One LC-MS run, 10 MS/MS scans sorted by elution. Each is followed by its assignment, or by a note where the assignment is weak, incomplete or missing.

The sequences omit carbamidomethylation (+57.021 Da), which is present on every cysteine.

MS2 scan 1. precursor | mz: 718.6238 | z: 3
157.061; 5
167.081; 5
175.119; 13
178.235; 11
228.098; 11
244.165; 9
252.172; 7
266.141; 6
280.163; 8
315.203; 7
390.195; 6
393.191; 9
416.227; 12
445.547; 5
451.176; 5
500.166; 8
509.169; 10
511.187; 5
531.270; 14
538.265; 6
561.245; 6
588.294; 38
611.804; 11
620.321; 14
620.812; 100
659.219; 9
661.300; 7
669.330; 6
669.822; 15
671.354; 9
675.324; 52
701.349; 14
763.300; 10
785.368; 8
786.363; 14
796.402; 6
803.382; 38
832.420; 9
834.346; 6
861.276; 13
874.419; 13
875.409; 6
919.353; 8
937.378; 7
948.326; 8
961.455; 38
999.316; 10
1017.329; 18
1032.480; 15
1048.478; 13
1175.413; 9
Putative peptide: RYS(+79.97)GDSDSSASSAQSGPMGAR (secure)
PTMs: phosphorylation on S3
Fragment matches: y1 at 175.119, y5²⁺ at 266.141, y8-H2O²⁺ at 393.191, b9-H2O²⁺ at 509.169, y5 at 531.270, b5-H3PO4 at 561.245, y6 at 588.294, b5 at 659.219, y7 at 675.324, b7-H3PO4 at 763.300, y8-H2O at 785.368, y8-NH3 at 786.363, y8 at 803.382, y18²⁺ at 834.346, b7 at 861.276, y9 at 874.419, y10 at 961.455, b9-H2O at 1017.329, y11 at 1048.478

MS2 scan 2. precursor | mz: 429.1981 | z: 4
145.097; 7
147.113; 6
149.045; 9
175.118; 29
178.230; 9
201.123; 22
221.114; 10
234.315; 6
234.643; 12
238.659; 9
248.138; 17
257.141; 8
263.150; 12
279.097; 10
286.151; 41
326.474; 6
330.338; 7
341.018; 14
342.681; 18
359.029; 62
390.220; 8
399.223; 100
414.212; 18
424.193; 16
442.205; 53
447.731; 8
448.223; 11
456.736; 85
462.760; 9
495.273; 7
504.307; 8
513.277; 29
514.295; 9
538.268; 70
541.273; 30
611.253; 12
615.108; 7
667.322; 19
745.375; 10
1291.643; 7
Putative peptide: RES(+79.97)SVYDISEHRR (uncertain) / RESS(+79.97)VYDISEHRR (uncertain)
Fragment matches under the best match: y1 at 175.118, internal IS at 201.123, y3²⁺ at 234.643, internal YD at 279.097, b2 at 286.151, y5²⁺ at 342.681, y6-H2O²⁺ at 390.220, y6²⁺ at 399.223, b4-H3PO4 at 442.205, y7-H2O²⁺ at 447.731, y7-NH3²⁺ at 448.223, y7²⁺ at 456.736, y8²⁺ at 538.268, b5-H3PO4 at 541.273, y5-NH3 at 667.322

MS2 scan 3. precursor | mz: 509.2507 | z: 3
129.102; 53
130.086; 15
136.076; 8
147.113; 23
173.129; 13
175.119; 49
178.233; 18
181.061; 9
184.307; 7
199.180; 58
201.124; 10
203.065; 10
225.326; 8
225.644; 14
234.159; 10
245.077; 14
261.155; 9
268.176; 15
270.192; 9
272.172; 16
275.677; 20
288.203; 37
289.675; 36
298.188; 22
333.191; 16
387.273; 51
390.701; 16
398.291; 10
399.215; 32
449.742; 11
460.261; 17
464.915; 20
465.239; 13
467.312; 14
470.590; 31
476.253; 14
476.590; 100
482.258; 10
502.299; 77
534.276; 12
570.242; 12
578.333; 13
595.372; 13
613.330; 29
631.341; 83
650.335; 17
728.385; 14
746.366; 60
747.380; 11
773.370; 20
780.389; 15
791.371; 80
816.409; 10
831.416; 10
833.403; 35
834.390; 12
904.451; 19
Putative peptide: KRLS(+79.97)QSDEDVIR (secure)
PTMs: phosphorylation on S4
Fragment matches: y1 at 175.119, internal SD at 203.065, b4-H3PO4²⁺ at 234.159, internal DE at 245.077, b2-NH3 at 268.176, y2-H2O at 270.192, y2 at 288.203, b5-H3PO4²⁺ at 298.188, y3 at 387.273, b3 at 398.291, b7-H3PO4²⁺ at 399.215, b4-H3PO4 at 467.312, prec-H3PO4³⁺ at 476.590, y4 at 502.299, b9²⁺ at 570.242, b5-H3PO4 at 595.372, y5-H2O at 613.330, y5 at 631.341, y11-H3PO4²⁺ at 650.335, y6 at 746.366, b6 at 780.389, y7 at 833.403

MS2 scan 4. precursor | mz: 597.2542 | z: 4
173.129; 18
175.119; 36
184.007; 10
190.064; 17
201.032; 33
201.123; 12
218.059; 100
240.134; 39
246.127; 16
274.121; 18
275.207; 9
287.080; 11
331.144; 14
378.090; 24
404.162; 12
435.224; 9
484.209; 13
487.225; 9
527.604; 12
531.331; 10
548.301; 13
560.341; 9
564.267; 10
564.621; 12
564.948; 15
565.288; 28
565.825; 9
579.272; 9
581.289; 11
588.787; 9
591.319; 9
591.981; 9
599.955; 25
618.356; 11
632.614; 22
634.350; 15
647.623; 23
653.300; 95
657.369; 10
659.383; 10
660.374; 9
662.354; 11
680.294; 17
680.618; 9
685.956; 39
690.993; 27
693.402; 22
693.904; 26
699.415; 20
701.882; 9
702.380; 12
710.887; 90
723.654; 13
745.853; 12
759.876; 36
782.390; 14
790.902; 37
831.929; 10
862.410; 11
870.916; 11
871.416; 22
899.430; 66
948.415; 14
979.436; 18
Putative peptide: GCLCGCCPGHS(+79.97)SQKVSLKDR (uncertain) / GCLCGCCPGHSSQKVS(+79.97)LKDR (outside chance) / GCLCGCCPGHSS(+79.97)QKVSLKDR (outside chance)
Fragment matches under the best match: internal SL-CO at 173.129, y1 at 175.119, a2 at 190.064, internal SL at 201.123, b2 at 218.059, internal CL-CO at 246.127, internal CL at 274.121, b3 at 331.144, internal CGC at 378.090, y5 at 618.356, y16³⁺ at 632.614, y12-H3PO4²⁺ at 662.354, y17³⁺ at 685.956, y6-H2O at 699.415, y13-H3PO4²⁺ at 710.887, y18³⁺ at 723.654, y13²⁺ at 759.876, y14-H3PO4²⁺ at 790.902, y15-H3PO4²⁺ at 870.916, y16-H3PO4²⁺ at 899.430, y16²⁺ at 948.415, y17-H3PO4²⁺ at 979.436

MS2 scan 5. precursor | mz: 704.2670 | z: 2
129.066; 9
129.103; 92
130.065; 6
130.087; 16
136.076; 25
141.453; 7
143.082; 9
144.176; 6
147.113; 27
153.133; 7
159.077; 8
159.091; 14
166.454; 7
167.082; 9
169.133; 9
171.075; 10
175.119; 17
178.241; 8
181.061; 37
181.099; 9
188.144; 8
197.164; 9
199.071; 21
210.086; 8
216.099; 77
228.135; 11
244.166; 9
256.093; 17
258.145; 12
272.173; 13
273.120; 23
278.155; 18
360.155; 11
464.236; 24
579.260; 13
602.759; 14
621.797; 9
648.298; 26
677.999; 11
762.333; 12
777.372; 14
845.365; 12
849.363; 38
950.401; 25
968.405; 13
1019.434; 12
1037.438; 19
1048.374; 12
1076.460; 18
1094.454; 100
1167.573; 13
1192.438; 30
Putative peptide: SQGSTSNS(+79.97)DWMK (favoured) / SQGSTS(+79.97)NSDWMK (outside chance)
Fragment matches under the best match: y1-H2O at 129.103, y1-NH3 at 130.087, y1 at 147.113, imm W at 159.091, b2-NH3 at 199.071, b2 at 216.099, b3-NH3 at 256.093, b3 at 273.120, y2 at 278.155, b4 at 360.155, y3 at 464.236, y4 at 579.260, y6-H3PO4 at 762.333, y7-H3PO4 at 849.363, y8-H3PO4 at 950.401, y9-H3PO4 at 1037.438, y8 at 1048.374, y10-H3PO4 at 1094.454, y10 at 1192.438

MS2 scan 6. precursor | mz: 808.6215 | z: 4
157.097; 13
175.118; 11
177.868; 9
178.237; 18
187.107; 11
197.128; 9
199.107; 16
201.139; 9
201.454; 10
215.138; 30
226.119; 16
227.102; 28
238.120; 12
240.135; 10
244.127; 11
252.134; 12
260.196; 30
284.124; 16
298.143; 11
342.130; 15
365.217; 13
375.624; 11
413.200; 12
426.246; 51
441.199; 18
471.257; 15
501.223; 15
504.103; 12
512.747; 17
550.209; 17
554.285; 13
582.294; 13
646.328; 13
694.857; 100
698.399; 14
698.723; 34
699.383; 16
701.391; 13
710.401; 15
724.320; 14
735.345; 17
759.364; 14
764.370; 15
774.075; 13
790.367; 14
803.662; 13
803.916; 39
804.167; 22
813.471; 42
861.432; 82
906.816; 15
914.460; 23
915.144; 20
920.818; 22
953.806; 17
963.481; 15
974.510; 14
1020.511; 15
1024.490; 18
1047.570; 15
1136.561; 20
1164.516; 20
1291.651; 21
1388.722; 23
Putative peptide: ATGEHAS(+79.97)VHEYPGELGQPPGLYPSNHPPGR (uncertain) / AT(+79.97)GEHASVHEYPGELGQPPGLYPSNHPPGR (outside chance)
Fragment matches under the best match: y1 at 175.118, internal PPG at 252.134, internal PGE at 284.124, internal PPGL at 365.217, y4 at 426.246, b10-H3PO4²⁺ at 501.223, y9²⁺ at 512.747, b10²⁺ at 550.209, y12²⁺ at 646.328, y13²⁺ at 694.857, b14-H3PO4²⁺ at 724.320, b8-H3PO4 at 735.345, y7 at 764.370, y8 at 861.432, y9 at 1024.490, b11-H3PO4 at 1164.516, y12 at 1291.651, y13 at 1388.722

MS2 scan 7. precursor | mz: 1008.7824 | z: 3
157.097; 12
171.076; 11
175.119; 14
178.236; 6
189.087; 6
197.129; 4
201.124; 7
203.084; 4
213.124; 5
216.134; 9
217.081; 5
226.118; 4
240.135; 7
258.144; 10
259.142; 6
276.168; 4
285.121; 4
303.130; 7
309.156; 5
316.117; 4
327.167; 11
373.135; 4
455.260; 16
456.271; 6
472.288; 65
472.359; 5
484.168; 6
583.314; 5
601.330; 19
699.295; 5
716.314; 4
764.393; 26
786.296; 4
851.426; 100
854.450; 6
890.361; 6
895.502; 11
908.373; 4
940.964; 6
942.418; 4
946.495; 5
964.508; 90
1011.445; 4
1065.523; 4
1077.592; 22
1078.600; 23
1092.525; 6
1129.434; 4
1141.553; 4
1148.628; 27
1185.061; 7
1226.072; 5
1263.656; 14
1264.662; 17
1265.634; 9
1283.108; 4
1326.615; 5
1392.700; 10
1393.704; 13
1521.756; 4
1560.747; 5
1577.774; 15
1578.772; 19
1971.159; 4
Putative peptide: GVTSNTS(+79.97)DSESSSKGQEDAILSYEPVTR (outside chance) / GVTSNTSDS(+79.97)ESSSKGQEDAILSYEPVTR (outside chance) / GVTSNTSDSESS(+79.97)SKGQEDAILSYEPVTR (outside chance) / GVTSNTSDSES(+79.97)SSKGQEDAILSYEPVTR (outside chance)
Fragment matches under the best match: b2 at 157.097, internal TS-H2O at 171.076, y1 at 175.119, internal TS at 189.087, internal PV at 197.129, internal VT at 201.124, internal SK at 216.134, internal SE at 217.081, b3-H2O at 240.135, b3 at 258.144, y2-NH3 at 259.142, y2 at 276.168, internal TSN-H2O at 285.121, internal TSN at 303.130, b4-H2O at 327.167, internal QED at 373.135, y4-NH3 at 455.260, y4 at 472.288, y5-H2O at 583.314, y5 at 601.330, y6 at 764.393, y7 at 851.426, y8-H2O at 946.495, y8 at 964.508, y9 at 1077.592, y9+i at 1078.600, y10 at 1148.628, y11 at 1263.656, y11+i at 1264.662, y12 at 1392.700, y12+i at 1393.704, y14-NH3 at 1560.747, y14 at 1577.774, y14+i at 1578.772

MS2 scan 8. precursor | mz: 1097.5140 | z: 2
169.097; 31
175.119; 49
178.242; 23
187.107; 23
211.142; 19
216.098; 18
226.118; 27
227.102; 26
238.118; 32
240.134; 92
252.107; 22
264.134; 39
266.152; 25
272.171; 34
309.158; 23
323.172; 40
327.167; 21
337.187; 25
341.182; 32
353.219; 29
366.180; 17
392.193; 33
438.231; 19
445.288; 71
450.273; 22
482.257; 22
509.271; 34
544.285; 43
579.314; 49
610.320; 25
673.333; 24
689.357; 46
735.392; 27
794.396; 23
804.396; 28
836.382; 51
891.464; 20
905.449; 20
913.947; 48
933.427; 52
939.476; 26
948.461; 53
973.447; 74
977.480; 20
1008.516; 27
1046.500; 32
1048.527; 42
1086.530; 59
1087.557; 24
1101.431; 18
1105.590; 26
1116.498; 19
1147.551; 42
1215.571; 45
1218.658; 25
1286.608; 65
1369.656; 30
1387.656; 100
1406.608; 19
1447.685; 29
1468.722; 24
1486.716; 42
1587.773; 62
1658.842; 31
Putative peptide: SLS(+79.97)PAATVTAELHYEQGSPR (probable)
PTMs: phosphorylation on S3
Fragment matches: internal PA at 169.097, y1 at 175.119, internal PAA at 240.134, y2 at 272.171, internal PAAT at 341.182, b5-H3PO4 at 438.231, b6-H3PO4 at 509.271, y5 at 544.285, b7-H3PO4 at 610.320, y6 at 673.333, y14²⁺ at 794.396, y7 at 836.382, y17-NH3²⁺ at 905.449, y17²⁺ at 913.947, y18-H3PO4²⁺ at 948.461, y8 at 973.447, prec-H3PO4²⁺ at 1048.527, y9 at 1086.530, y10 at 1215.571, y11 at 1286.608, y12-H2O at 1369.656, y12 at 1387.656, y13-H2O at 1468.722, y13 at 1486.716, y14 at 1587.773

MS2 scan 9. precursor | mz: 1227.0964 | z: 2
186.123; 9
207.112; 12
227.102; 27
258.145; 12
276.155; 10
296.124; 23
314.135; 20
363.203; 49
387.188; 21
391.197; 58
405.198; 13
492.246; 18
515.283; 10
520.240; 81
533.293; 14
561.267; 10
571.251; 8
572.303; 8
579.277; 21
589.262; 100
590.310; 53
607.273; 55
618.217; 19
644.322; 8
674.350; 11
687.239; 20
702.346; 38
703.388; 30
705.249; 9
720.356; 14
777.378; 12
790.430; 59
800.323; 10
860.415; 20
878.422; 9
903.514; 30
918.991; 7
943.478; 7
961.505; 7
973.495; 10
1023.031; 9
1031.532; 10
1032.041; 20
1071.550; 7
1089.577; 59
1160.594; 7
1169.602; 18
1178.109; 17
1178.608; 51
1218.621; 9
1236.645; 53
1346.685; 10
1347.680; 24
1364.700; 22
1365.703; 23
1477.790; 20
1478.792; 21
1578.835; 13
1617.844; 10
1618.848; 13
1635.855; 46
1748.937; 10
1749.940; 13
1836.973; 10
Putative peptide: (-17.03)-QLS(+79.97)PESLGTLQFGELSLGKEEK (secure)
PTMs: cyclisation to pyroglutamate on the N-terminus and phosphorylation on S3
Fragment matches: internal GK at 186.123, b2-H2O at 207.112, internal PE at 227.102, y2-H2O at 258.145, y2 at 276.155, internal PES-H2O at 296.124, internal PES at 314.135, y3-H2O at 387.188, b4-H3PO4 at 391.197, y3 at 405.198, y4-H2O at 515.283, b5-H3PO4 at 520.240, y4 at 533.293, y5-H2O at 572.303, y5 at 590.310, b6-H3PO4 at 607.273, b5 at 618.217, b6-H2O at 687.239, b6 at 705.249, b7-H3PO4 at 720.356, b8-H3PO4 at 777.378, y7 at 790.430, b7-H2O at 800.323, b9-H3PO4 at 878.422, y8 at 903.514, y19-NH3²⁺ at 1023.031, y19²⁺ at 1031.532, y19²⁺+i at 1032.041, y10 at 1089.577, prec-H3PO4²⁺ at 1178.109, y11 at 1236.645, y12-H2O at 1346.685, y12-NH3 at 1347.680, y12 at 1364.700, y12+i at 1365.703, y13 at 1477.790, y13+i at 1478.792, y14 at 1578.835, y15-H2O at 1617.844, y15-H2O+i at 1618.848, y15 at 1635.855, y16 at 1748.937, y16+i at 1749.940

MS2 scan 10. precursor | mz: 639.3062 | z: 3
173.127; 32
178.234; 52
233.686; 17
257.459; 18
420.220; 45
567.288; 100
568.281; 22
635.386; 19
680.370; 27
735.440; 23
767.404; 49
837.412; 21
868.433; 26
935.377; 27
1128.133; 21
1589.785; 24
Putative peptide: T(+79.97)PTSPLEELTSLFTSGR (uncertain) / TPTS(+79.97)PLEELTSLFTSGR (outside chance)
Fragment matches under the best match: y4 at 420.220, y5 at 567.288, y6 at 680.370, y7 at 767.404, b8 at 935.377

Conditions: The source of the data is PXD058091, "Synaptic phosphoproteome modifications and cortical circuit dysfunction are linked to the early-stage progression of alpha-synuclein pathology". The sample was taken from Mus musculus. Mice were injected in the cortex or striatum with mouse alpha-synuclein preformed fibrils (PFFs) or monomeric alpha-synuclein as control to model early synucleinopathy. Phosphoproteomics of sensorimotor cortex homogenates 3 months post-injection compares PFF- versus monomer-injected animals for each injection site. The sample: strain: C57; material: sensorimotor cortex homogenate; treatment: alpha-synuclein preformed fibrils; time: 3 months post-injection; extract: phosphopeptide enrichment (PolyMAC). Digestion enzyme: trypsin. Acquisition: HCD on Orbitrap Fusion Lumos.